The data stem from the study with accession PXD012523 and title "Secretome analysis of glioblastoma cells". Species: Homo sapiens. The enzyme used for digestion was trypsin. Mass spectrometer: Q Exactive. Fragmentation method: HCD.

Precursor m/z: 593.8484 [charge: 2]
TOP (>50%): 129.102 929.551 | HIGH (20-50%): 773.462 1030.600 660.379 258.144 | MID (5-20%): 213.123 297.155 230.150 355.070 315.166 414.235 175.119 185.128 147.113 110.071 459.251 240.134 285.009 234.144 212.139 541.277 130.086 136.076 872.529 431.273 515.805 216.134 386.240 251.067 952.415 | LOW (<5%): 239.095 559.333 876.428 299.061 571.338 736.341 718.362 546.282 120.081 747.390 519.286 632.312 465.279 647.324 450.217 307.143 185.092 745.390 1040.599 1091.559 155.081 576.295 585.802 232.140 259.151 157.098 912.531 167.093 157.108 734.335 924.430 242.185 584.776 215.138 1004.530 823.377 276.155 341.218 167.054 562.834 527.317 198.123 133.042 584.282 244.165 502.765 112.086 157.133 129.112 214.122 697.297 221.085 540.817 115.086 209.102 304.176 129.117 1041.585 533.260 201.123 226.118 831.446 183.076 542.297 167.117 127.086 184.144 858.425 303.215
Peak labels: y1 +R (175.119); y2 +K (303.215); y4 +GA (431.273); y5 +Q (559.333); y6 +T (660.379); y7 +I (773.462); y8 +V (872.529); y9 +G (929.551); y9++ (465.279); y10 +T (1030.600); y10++ (515.805); b1 +[Carbamidomethyl]-V (157.098); b2 +T (258.144); b3 +G (315.166); b4 +V (414.235); b5 +I (527.317); y1-H2O (157.108); y9-NH3 (912.531); b2-H2O (240.134); b3-H2O (297.155); a1 (129.102); a2 (230.150); a4 (386.240); internal IT (215.138); imm. R-NH3 (112.086); imm. R (129.112)
Suggested sequence: [Carbamidomethyl]-VTGVITQGAKR, 80%